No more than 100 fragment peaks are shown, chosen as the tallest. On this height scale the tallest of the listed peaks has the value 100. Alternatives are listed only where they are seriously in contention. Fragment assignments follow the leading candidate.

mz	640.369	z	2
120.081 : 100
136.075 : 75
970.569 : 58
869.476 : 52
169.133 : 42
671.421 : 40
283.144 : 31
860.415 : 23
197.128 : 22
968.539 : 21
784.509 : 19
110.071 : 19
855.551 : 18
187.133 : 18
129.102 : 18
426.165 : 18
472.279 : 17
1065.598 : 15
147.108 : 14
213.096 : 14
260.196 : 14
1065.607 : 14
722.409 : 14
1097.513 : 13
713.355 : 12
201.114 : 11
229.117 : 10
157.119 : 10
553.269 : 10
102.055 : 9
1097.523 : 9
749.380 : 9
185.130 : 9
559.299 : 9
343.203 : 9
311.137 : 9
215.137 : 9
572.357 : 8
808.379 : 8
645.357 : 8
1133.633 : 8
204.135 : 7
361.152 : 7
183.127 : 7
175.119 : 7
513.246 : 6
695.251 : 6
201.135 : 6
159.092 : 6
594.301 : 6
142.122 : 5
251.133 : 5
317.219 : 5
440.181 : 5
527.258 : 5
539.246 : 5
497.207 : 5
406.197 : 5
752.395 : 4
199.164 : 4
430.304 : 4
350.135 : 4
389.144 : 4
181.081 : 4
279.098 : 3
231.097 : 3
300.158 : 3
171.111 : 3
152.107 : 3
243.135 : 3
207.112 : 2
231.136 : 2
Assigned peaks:
E immonium 102.055
F immonium 120.081
y1-H2O 129.102
Y immonium 136.075
b2-H2O 197.128
y2 204.135
b2 215.137
y3 317.219
int YEL 406.197
y4 430.304
int FYE 440.181
int VFYE 539.246
int FYEL 553.269
y6 722.409
y7 869.476
y8 968.539
y9 1065.598
b10 1133.633
Peptide call: LTPVFYELLGK, confident
Mods: none
Molecular formula: C63H98N12O16
Backbone bonds with an ion: 8 of 10
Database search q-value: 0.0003
Measured neutral mass: 1278.723 Da
Probable co-eluting peptide: FYDAIVNALVR [z=2] - y1 175.119, b2 311.137, b3 426.165, y6 671.421, y7 784.509, y9 970.569

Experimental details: Proteins were subjected to digestion with trypsin.